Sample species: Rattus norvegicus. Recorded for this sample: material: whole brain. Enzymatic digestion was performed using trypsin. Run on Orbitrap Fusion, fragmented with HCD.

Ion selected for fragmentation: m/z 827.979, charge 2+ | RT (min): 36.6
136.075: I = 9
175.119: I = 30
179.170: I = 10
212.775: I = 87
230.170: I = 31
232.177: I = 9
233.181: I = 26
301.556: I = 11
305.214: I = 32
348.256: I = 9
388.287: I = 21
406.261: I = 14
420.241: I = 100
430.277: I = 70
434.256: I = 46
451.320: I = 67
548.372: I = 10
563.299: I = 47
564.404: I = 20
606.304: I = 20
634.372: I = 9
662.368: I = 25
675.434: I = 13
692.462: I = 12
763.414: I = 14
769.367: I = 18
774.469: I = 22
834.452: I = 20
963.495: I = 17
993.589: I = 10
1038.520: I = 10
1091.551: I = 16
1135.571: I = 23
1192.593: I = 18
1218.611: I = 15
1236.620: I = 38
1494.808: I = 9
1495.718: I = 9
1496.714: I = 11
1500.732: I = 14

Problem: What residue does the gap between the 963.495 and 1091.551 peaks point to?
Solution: The gap is 128.056, which matches glutamine (Q), residue mass 128.059.

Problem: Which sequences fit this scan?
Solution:
#1 [TMTpro]-EEVTAEQLK[TMTpro] (firm)

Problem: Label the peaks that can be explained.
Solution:
- y1, 451.320
- y2, 564.404
- y3, 692.462
- y6, 993.589
- b1, 434.256
- b2, 563.299
- b3, 662.368
- b4, 763.414
- b5, 834.452
- b6, 963.495
- b7, 1091.551
- y3-17, 675.434
- a1, 406.261
- a3, 634.372
- intact tag, 305.214

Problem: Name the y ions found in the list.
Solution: y1, y2, y3 and y6.

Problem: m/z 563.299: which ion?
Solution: At m/z 563.299 the ion is b2, which denotes the first 2 residues (EE), charge 1+.

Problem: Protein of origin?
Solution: U3 small nucleolar RNA-associated protein 11 (Utp11, A6IS47), residues 87 to 95.